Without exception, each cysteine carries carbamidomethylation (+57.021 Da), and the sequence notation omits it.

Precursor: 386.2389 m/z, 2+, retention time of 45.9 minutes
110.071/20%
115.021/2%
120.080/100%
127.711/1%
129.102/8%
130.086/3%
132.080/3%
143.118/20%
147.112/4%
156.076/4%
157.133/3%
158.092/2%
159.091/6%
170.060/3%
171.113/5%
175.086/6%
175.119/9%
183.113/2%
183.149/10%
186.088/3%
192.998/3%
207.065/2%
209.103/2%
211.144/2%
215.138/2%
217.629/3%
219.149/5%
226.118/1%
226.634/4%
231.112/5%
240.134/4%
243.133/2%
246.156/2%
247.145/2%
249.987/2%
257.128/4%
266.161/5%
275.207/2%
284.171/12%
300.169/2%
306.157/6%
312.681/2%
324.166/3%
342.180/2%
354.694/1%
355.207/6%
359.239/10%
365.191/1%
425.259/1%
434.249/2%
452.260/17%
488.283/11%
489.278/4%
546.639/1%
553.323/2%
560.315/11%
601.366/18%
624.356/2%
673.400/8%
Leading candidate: GLLELAR (0.95)
Theoretical neutral mass: 770.4650 Da; Cleavages seen: 5 of 6; Observed mass: 770.463 Da; Order taken from the database: G1-L2
Identified fragments: 143.118 (a2), 158.092 (y1-NH3), 171.113 (b2), 175.119 (y1), 246.156 (y2), 359.239 (y3), 488.283 (y4), 601.366 (y5)

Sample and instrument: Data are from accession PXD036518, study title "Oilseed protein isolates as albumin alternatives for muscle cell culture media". Alkaline extraction (pH 12.5), acid precipitation (pH 4.5), resolubilization at pH 7.2, 3 kDa ultrafiltration; DTT/IAA, S-trap trypsin digestion; nanoLC C18 100-min gradient, Orbitrap Exploris 480 DDA. Recorded for this sample: organism: Brassica napus; material: rapeseed protein isolate; extract: alkaline extraction, acid precipitation, soluble at pH 7.2, ultrafiltration 3 kDa. Proteins were digested with trypsin. The fragmentation method was HCD, and the measurements were made on Orbitrap Exploris 480.